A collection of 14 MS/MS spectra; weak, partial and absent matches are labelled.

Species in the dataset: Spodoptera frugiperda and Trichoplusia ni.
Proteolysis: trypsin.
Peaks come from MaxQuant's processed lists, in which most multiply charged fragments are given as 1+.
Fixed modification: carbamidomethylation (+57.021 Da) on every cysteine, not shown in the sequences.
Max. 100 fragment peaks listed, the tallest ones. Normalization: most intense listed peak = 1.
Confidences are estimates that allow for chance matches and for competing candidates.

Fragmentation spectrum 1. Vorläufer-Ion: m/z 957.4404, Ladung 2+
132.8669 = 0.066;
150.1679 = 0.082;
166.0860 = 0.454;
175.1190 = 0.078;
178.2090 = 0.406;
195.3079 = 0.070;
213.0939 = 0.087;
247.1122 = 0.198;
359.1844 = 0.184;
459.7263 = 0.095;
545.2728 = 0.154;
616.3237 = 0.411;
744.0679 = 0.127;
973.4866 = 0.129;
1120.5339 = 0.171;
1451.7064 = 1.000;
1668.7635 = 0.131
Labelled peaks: y1 +R = 175.12, y4 +PAW(ox) = 545.27, y5 +A = 616.32, y8 +ELD = 973.49, y9 +F = 1120.53, y12 +PSF = 1451.71, b2 +VM(ox) = 247.11, y2-H2O = 359.18
Interpretation: VM(ox)ESPSFFELDAPAW(ox)R
Posterior probability: 30%
Alternatives: VM(ox)ESPSFFELDAP(ox)AWR, 5%
The peaks do not settle the modification site.

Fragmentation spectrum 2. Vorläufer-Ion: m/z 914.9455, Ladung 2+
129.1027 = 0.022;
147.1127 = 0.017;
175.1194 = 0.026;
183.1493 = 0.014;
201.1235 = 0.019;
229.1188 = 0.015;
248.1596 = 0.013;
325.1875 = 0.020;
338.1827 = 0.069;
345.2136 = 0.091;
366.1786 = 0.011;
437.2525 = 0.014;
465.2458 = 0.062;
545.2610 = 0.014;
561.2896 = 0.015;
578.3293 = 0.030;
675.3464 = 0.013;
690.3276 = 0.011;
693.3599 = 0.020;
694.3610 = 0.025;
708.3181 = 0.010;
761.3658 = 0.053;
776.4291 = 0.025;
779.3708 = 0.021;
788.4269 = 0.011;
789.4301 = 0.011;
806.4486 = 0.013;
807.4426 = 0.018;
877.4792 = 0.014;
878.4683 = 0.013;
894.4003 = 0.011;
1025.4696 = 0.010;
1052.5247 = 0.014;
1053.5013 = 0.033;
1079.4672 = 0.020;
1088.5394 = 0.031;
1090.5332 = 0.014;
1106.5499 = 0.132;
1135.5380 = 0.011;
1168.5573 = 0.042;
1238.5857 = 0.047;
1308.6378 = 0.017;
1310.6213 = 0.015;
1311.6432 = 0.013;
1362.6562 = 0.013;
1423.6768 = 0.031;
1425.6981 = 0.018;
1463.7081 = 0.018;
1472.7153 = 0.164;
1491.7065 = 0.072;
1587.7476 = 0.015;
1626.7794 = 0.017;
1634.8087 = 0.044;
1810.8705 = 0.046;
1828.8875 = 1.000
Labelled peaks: y1 +R = 175.12, y2 +Y = 338.18, y6 = 776.43, y13 = 1587.75, b12 = 1362.66, b13 +E = 1491.71, a13 = 1463.71, prec = 1828.89
Interpretation: IQDFGVQNEPVLEYR and a sodium ion in place of a proton (+21.982 Da), position not fixed by the fragments
Posterior probability: 40%

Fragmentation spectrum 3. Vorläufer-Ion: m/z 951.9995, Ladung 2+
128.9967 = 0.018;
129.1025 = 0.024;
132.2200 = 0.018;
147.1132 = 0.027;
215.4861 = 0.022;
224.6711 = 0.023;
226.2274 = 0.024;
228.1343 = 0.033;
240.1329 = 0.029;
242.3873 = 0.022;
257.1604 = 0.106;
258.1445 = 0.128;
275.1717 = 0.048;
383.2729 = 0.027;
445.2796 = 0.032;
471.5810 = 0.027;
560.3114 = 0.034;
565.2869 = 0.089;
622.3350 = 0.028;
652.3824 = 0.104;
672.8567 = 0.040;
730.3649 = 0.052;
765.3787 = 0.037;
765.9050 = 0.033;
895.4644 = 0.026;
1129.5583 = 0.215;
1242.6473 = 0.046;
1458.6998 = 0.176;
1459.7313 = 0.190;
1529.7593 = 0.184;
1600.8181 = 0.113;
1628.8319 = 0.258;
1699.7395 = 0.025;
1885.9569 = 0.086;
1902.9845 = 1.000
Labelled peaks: y1 +K = 147.11, y2 +Q = 275.17, y4 +AV = 445.28, y5 +D = 560.31, b3 +LLR = 383.27, b6 +PGN(deam) = 652.38, b8 +EN = 895.46, b10 +YA = 1129.56, b10 2+ = 565.29, b11 +I = 1242.65, b13 +TD = 1458.70, b14 +A = 1529.76, b14 2+ = 765.38, b15 +V = 1628.83, y1-H2O = 129.10, y2-H2O = 257.16, y2-NH3 = 258.14, prec = 1902.98, int VQ = 228.13
Interpretation: LLRPGN(deam)ENYAITDAVQK
Posterior probability: 95%

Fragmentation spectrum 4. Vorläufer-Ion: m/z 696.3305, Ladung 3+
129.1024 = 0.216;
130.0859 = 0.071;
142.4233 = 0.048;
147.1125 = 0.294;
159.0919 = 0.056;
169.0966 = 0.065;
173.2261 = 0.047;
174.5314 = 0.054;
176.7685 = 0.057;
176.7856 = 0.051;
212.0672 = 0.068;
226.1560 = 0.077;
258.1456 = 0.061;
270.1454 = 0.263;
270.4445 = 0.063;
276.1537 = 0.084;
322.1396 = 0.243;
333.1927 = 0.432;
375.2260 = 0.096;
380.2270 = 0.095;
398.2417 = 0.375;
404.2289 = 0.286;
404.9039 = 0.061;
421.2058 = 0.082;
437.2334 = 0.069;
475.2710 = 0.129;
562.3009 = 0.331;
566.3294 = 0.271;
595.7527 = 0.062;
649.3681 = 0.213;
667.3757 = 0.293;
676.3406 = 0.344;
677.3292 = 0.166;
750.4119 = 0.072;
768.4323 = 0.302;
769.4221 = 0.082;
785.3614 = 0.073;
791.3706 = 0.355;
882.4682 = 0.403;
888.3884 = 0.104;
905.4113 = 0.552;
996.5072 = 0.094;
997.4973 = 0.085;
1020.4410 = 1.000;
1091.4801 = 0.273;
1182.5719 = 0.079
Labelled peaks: y1 +K = 147.11, y2 +W = 333.19, y3 +A = 404.23, y4 +A = 475.27, y5 +S = 562.30, y6 +N = 676.34, y7 +N(deam) = 791.37, y8 +N = 905.41, y9 +D = 1020.44, y10 +A = 1091.48, b2 +KP = 226.16, b4 +AT = 398.24, b6 +PA = 566.33, b7 +T = 667.38, b8 +T = 768.43, b9 +N = 882.47, b10 +N = 996.51, b12 +AD = 1182.57, y1-H2O = 129.10, y1-NH3 = 130.09, y8-NH3 = 888.39, b4-H2O = 380.23, b7-H2O = 649.37, b8-H2O = 750.41, int PA = 169.10, int PAT = 270.15, immonium W = 159.09
Interpretation: KPATPATTNNADNN(deam)NSAAWK
Posterior probability: 50%
Alternatives: KPATPATTNNADNNN(deam)SAAWK, 45%
The peaks do not settle the modification site.

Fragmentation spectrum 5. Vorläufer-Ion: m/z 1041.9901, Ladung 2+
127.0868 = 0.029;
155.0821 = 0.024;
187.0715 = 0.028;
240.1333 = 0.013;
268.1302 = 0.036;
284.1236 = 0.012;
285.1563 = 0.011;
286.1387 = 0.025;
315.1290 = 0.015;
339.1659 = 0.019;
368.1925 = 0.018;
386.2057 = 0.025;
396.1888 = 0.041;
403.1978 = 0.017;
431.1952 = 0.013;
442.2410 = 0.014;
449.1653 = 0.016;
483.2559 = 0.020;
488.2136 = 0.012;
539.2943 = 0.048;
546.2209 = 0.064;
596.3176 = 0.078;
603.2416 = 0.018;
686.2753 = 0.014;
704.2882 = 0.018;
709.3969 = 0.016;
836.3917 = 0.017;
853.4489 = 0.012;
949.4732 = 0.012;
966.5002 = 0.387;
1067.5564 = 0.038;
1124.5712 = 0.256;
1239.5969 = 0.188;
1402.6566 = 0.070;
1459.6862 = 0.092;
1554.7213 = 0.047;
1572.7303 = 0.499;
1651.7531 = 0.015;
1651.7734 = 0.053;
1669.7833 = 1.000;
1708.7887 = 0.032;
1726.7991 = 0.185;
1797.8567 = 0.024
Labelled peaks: y4 = 442.24, y5 +P = 539.29, y6 +G = 596.32, y7 +L = 709.40, y9 +GS = 853.45, y10 +P(ox) = 966.50, y11 +T = 1067.56, y12 +G = 1124.57, y13 +D = 1239.60, y14 +Y = 1402.66, y15 +G = 1459.69, y16 +P(ox) = 1572.73, y17 +P = 1669.78, y18 +G = 1726.80, y19 +A = 1797.86, b2 +EG = 187.07, b3 +V = 286.14, y10-NH3 = 949.47, y16-H2O = 1554.72, y17-H2O = 1651.77, y18-H2O = 1708.79, b3-H2O = 268.13, b4-H2O = 339.17, b5-H2O = 396.19, int GP-CO = 127.09, int GP = 155.08, int GVAG = 285.16, int PP(ox)GY = 431.20, int P(ox)GYD = 449.17, int PP(ox)GYD = 546.22, int PP(ox)GYDG = 603.24
Interpretation: EGVAGPP(ox)GYDGTP(ox)GSLGPP(ox)GPR
Posterior probability: 70%

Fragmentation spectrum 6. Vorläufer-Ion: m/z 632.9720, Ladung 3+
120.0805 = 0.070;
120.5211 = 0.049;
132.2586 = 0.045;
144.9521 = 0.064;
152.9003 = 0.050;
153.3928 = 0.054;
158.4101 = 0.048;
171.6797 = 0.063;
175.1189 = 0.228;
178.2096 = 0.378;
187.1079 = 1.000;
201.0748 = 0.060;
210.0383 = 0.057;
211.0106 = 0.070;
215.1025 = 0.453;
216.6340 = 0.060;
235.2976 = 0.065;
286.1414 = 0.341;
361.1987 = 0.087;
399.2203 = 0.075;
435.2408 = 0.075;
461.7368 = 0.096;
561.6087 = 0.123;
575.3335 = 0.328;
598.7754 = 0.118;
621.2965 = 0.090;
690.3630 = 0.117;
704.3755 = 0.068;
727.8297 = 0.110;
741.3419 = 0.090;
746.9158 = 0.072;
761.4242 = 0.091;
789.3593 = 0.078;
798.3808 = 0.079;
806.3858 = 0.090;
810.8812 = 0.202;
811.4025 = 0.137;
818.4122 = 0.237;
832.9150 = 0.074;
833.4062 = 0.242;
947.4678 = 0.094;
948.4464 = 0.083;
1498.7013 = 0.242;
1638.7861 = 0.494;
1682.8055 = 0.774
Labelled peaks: y1 +R = 175.12, y2 +W = 361.20, y4 +TL = 575.33, y5 +D = 690.36, y6 +Q = 818.41, y7 +E = 947.47, y12 = 1498.70, y13 2+ +L = 806.39, y14 +A = 1682.81, y14 3+ = 561.61, b2 +DV = 215.10, b3 +A = 286.14, b4 +L = 399.22, y12-NH3 2+ = 741.34, y14-H2O 2+ = 832.92, y14-NH3 2+ = 833.41, a2 = 187.11
Interpretation: DVALVDTVVEQDTLWR, carrying a calcium ion in place of two protons (+37.947 Da) at an undetermined site
Posterior probability: 90%

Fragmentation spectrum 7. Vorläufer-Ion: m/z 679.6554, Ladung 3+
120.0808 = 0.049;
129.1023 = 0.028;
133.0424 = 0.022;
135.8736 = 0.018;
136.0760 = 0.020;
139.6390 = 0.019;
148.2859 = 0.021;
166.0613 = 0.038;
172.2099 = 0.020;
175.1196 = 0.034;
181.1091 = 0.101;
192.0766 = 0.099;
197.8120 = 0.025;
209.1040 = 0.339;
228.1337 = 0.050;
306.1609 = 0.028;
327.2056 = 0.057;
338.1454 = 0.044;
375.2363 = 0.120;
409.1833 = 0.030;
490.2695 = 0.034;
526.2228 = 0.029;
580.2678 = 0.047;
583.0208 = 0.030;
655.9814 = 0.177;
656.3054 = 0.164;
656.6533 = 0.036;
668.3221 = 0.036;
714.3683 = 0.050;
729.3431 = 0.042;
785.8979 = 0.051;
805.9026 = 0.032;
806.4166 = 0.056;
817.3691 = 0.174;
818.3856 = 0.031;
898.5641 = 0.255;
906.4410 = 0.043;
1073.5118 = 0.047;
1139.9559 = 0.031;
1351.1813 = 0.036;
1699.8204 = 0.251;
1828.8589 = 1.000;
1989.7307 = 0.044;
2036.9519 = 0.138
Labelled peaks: none
Interpretation: not identified

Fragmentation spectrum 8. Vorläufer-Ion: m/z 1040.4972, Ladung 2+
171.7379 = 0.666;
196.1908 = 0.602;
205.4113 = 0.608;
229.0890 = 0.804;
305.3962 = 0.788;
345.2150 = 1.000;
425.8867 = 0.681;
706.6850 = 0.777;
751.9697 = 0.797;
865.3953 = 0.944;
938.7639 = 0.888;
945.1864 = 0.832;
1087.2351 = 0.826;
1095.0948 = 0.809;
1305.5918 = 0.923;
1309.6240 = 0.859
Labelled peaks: y3 +PTK = 345.22, y12 = 1309.62, b11 = 1305.59
Interpretation: KEMAYFTTMTTQVSDPTK via the M+1 peak
Posterior probability: 35%

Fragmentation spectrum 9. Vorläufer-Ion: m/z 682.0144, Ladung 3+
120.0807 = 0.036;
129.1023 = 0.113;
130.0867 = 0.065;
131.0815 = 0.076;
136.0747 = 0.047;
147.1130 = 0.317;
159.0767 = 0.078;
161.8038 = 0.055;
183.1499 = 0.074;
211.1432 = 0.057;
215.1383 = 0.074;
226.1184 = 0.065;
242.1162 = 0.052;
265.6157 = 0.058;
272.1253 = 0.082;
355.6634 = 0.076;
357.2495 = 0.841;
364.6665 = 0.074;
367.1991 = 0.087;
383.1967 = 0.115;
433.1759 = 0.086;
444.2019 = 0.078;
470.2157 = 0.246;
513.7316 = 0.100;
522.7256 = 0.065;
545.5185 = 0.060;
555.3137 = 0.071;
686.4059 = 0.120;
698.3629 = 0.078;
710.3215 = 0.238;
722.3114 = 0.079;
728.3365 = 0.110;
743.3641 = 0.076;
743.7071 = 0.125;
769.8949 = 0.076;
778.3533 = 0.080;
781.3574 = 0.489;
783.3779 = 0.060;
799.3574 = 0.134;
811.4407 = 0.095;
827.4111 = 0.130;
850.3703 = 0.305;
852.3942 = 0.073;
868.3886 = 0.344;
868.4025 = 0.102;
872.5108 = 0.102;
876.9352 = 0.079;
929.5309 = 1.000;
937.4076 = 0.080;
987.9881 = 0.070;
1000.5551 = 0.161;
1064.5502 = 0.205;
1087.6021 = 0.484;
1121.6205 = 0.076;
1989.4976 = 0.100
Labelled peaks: y1 +K = 147.11, y3 +PI = 357.25, y6 +ESL = 686.41, y8 +SV = 872.51, y9 +G = 929.53, y11 +SA = 1087.60, b4 = 433.18, b7 +PPT = 728.34, y1-H2O = 129.10, y1-NH3 = 130.09, b7-H2O = 710.32, b8-H2O = 781.36, b9-H2O = 868.39, int AS-CO = 131.08, int AS = 159.08, int LP-CO = 183.15, int LP = 211.14, int PPTA = 367.20
Interpretation: PM(ox)STPPTASASAGSVESLPIK
Posterior probability: 90%
Alternatives: P(ox)MSTPPTASASAGSVESLPIK, 5%
The peaks do not settle the modification site.

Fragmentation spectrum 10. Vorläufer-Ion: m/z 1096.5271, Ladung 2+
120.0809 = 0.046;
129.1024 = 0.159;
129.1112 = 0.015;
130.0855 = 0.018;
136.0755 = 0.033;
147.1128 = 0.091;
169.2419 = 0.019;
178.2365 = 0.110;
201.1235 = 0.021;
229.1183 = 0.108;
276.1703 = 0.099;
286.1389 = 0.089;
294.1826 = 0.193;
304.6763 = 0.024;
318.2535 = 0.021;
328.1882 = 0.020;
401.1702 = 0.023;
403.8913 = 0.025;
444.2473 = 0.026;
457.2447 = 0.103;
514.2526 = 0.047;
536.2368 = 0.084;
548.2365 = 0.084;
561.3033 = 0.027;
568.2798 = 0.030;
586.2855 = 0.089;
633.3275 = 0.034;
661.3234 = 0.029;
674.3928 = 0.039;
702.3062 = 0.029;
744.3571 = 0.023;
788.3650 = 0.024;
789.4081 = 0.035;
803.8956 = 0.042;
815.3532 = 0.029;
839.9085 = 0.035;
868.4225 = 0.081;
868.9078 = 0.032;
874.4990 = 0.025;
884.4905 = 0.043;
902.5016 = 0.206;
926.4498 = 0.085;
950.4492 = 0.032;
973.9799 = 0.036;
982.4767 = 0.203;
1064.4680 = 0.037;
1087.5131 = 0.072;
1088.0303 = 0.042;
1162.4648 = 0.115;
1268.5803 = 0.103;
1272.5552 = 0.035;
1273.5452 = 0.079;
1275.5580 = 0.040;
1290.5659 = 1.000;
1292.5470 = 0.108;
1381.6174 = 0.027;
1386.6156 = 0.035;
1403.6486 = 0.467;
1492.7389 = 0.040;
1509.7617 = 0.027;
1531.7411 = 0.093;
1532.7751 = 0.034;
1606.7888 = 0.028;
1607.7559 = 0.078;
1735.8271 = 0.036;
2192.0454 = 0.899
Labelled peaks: y1 +K = 147.11, y2 +F = 294.18, y3 +Y = 457.24, y4 +E = 586.29, y8 = 1064.47, y10 +PE = 1290.57, y11 +L = 1403.65, y12 +K = 1531.74, y13 2+ +F = 839.91, y16 2+ +LGD = 982.48, b2 +ID = 229.12, b5 +LGD = 514.25, b6 +F = 661.32, b7 +K = 789.41, b8 +L = 902.50, b14 = 1606.79, b14 2+ = 803.90, b15 +E = 1735.83, b15 2+ = 868.42, y1-H2O = 129.10, y1-NH3 = 130.09, y2-H2O = 276.17, y4-H2O = 568.28, y10-H2O = 1272.56, y10-NH3 = 1273.55, y11-NH3 = 1386.62, b8-H2O = 884.49, a2 = 201.12, a6 = 633.33, prec-H2O 2+ = 1087.51, prec-NH3 2+ = 1088.03, prec = 2192.05, int DLG = 286.14, int DLGD = 401.17, immonium F = 120.08, immonium Y = 136.08
Interpretation: IDLGDFKLPENLNDEYFK plus a sodium ion in place of a proton (+21.982 Da), site not determined
Posterior probability: 90%

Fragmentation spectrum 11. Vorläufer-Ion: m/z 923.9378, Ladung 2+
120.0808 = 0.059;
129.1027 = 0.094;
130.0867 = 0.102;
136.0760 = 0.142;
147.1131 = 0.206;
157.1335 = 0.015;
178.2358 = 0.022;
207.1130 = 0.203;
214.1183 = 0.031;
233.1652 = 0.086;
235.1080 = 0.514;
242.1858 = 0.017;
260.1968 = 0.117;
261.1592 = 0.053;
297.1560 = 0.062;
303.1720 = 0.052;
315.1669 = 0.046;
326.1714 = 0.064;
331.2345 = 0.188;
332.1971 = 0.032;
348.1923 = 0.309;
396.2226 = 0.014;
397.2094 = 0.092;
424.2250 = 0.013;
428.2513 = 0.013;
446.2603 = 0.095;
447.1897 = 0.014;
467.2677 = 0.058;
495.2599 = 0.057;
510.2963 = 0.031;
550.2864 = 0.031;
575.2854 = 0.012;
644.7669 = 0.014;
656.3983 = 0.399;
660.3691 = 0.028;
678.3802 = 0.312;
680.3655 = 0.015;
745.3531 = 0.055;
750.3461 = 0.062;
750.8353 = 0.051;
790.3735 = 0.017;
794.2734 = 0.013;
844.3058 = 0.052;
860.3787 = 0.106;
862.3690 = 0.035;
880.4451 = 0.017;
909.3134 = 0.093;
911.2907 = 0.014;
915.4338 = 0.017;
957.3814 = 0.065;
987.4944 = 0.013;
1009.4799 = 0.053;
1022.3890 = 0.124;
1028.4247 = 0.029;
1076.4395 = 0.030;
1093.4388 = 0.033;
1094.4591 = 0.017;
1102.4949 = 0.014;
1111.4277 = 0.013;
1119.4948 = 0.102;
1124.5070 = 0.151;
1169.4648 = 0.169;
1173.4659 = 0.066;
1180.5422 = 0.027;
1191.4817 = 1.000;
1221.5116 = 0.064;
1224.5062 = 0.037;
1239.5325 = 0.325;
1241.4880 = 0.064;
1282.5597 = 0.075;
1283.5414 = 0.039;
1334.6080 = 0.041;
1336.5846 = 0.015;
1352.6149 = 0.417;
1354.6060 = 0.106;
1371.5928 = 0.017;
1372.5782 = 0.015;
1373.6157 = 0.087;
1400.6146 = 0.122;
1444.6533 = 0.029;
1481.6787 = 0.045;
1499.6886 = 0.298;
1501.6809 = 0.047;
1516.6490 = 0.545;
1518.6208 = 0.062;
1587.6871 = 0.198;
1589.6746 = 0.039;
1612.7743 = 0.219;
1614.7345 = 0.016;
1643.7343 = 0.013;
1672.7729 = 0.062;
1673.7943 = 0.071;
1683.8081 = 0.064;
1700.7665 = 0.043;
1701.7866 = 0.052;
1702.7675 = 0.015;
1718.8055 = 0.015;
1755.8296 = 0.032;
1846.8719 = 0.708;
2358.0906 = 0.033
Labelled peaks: y1 +K = 147.11, y2 +L = 260.20, y3 +A = 331.23, y4 +D = 446.26, y6 +PL = 656.40, y9 +ESD = 987.49, y10 +D(na) = 1124.51, y11 +D = 1239.53, y12 +L = 1352.61, y13 +F = 1499.69, y13 2+ = 750.35, y14 +L = 1612.77, y15 +A = 1683.81, b2 +YA = 235.11, b3 +L = 348.19, b4 +F = 495.26, b7 +LDD(na) = 860.38, b10 +ESD = 1191.48, b13 +PLD = 1516.65, b14 +A = 1587.69, b15 +L = 1700.77, y1-H2O = 129.10, y1-NH3 = 130.09, y2-H2O = 242.19, y4-H2O = 428.25, y12-H2O = 1334.61, y13-H2O = 1481.68, b10-H2O = 1173.47, a2 = 207.11, a4 = 467.27, a15 = 1672.77, prec-NH3 2+ = 915.43, prec = 1846.87, int LF-CO = 233.17, int LF = 261.16, int DPL = 326.17, int ALF = 332.20, int PLDA = 397.21, immonium F = 120.08, immonium Y = 136.08
Interpretation: YALFLDDESDPLDALK and a sodium ion in place of a proton (+21.982 Da), position not fixed by the fragments
Posterior probability: 90%

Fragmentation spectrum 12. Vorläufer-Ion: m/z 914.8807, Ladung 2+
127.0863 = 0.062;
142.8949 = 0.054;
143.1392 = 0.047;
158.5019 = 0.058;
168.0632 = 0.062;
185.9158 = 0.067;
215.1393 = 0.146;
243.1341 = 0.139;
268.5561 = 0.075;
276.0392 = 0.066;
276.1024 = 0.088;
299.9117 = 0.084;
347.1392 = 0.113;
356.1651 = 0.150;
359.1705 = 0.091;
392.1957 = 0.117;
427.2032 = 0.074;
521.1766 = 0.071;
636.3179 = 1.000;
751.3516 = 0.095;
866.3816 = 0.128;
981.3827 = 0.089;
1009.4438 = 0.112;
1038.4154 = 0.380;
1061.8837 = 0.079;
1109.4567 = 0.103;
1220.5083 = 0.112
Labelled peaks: y3 +NMK = 392.20, y5 +PF = 636.32, y6 +D = 751.35, y7 +D = 866.38, y8 +N(deam) = 981.38, y9 +G = 1038.42, y10 +A = 1109.46, b2 +EL = 243.13, y11-NH3 = 1220.51, b3-H2O = 356.17, b4-H2O = 427.20, a2 = 215.14, int M(ox)Q = 276.10, int AM(ox)Q = 347.14, int PFN = 359.17
Interpretation: ELMAM(ox)QAGN(deam)DDPFNMK
Posterior probability: 99%

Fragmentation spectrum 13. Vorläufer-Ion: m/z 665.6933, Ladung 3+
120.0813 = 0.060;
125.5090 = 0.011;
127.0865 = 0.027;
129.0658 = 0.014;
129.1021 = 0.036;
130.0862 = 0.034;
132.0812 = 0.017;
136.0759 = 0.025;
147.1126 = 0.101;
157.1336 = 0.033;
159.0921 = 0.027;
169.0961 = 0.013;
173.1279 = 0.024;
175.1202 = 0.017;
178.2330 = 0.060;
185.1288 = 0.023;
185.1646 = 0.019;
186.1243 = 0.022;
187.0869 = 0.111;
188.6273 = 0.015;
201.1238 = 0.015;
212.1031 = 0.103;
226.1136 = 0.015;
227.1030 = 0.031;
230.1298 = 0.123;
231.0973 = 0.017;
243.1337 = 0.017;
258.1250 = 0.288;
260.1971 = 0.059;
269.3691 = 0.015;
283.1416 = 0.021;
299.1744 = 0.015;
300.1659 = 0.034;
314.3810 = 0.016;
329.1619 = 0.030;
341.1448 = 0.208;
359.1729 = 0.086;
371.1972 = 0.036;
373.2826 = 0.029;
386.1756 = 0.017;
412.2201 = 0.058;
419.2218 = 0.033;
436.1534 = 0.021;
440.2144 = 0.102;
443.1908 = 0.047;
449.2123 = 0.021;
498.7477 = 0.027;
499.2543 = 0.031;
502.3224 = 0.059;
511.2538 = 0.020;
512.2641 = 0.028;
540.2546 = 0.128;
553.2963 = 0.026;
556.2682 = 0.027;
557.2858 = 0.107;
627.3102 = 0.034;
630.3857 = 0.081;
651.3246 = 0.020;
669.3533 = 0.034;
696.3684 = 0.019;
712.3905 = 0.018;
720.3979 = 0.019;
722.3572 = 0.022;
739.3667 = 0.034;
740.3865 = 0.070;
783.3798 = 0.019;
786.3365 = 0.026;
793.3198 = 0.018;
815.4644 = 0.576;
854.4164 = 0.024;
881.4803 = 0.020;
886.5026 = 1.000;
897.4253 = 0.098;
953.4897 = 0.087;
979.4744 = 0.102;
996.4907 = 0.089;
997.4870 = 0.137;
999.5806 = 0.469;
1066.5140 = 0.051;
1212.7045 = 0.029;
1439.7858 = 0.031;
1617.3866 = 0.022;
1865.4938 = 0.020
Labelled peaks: y1 +K = 147.11, y2 +I = 260.20, y3 +L = 373.28, y4 +E = 502.32, y5 +Q = 630.39, y7 +GQ = 815.46, y8 +A = 886.50, y9 +L = 999.58, y11 +NV = 1212.70, b2 +AW = 258.13, b3 +A = 329.16, b4 +G = 386.18, b5 +K(carb) = 557.29, b7 +PE = 783.38, b8 +N = 897.43, b8 2+ = 449.21, b9 +V = 996.49, b9 2+ = 498.75, y1-H2O = 129.10, y1-NH3 = 130.09, b5-NH3 = 540.25, b8-H2O 2+ = 440.21, b9-NH3 = 979.47, a2 = 230.13, int AG = 129.07, int LA-CO = 157.13, int LA = 185.13, int PE = 227.10, int EL = 243.13, int AGK(carb) = 300.17, int PEN = 341.14, int GQQE = 443.19, int QQEL = 499.25, int PENVL = 553.30, immonium W = 159.09
Interpretation: AWAGK(carb)PENVLAGQQELIK
Posterior probability: 90%

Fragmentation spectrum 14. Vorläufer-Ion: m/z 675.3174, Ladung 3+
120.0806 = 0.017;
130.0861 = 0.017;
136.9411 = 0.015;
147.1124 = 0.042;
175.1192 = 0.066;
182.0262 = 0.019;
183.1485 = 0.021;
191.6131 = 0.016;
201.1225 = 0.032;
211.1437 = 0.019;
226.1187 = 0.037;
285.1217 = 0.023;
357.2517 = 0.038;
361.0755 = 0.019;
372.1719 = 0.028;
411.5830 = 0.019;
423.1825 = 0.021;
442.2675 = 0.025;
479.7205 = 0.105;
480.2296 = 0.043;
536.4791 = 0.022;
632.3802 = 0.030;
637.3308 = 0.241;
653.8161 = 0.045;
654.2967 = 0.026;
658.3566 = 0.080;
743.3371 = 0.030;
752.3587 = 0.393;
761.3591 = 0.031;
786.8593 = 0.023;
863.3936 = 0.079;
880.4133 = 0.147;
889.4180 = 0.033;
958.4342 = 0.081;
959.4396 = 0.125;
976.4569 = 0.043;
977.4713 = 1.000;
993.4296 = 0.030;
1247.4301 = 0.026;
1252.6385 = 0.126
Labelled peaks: y1 +R = 175.12, y3 2+ +FE = 226.12, y5 +SV = 637.33, y6 +N(deam) = 752.36, y7 +Q = 880.41, y8 +P = 977.47, b2 +IP = 211.14, b8 = 761.36, b9 +Q = 889.42, b10 +S = 976.46, y7-NH3 = 863.39, y8-H2O 2+ = 480.23, b8-H2O = 743.34, b10-H2O = 958.43, a2 = 183.15, immonium F = 120.08
Interpretation: IPGSSMTSQSAPQN(deam)SVFER
Posterior probability: 98%